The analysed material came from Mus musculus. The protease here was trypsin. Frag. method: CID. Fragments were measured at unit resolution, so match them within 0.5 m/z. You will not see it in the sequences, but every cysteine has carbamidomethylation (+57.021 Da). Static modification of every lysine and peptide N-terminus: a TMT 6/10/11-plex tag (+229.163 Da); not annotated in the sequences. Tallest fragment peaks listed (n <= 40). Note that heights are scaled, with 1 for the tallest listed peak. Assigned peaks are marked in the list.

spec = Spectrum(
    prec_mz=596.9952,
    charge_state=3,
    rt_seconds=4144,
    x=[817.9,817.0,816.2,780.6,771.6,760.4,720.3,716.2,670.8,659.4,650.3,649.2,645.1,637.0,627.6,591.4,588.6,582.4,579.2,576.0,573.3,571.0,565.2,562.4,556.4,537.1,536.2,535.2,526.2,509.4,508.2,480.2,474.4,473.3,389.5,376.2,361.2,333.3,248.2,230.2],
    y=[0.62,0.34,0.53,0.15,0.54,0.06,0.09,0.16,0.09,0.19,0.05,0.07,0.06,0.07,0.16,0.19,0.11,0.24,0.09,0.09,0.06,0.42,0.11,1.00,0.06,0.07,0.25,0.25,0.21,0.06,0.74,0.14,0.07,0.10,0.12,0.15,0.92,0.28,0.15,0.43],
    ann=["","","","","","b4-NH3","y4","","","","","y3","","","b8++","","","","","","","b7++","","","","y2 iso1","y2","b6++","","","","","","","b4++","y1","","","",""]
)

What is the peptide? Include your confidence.
YRVEYEALCK [almost certain]

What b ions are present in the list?
b4, b6, b7 and b8.